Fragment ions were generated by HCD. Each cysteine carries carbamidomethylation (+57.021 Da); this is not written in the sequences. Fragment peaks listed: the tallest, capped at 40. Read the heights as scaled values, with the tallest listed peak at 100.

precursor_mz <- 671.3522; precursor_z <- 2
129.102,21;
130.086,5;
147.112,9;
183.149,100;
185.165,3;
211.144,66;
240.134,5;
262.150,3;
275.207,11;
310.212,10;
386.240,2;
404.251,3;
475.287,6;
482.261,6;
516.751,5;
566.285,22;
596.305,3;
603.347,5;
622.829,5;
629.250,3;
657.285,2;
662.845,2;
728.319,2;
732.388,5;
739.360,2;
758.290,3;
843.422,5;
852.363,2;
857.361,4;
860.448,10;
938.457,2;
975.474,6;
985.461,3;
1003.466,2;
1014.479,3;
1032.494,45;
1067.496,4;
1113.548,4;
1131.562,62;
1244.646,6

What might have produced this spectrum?
PIVGDQEQAEKK
ID confidence: 99%

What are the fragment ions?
{"147.11": "y1", "275.21": "y2", "404.25": "y3", "475.29": "y4", "603.35": "y5", "732.39": "y6", "860.45": "y7", "975.47": "y8", "1032.49": "y9", "516.75": "y9(2+)", "1131.56": "y10", "566.29": "y10(2+)", "1244.65": "y11", "622.83": "y11(2+)", "211.14": "b2", "310.21": "b3", "482.26": "b5", "739.36": "b7", "938.46": "b9", "1067.50": "b10", "129.10": "y1-H2O", "130.09": "y1-NH3", "386.24": "y3-H2O", "843.42": "y7-NH3", "1014.48": "y9-H2O", "1113.55": "y10-H2O", "183.15": "a2", "662.85": "p-NH3(2+)"}

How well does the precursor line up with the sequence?
m/z (calc) = 671.3541; error = -2.8 ppm.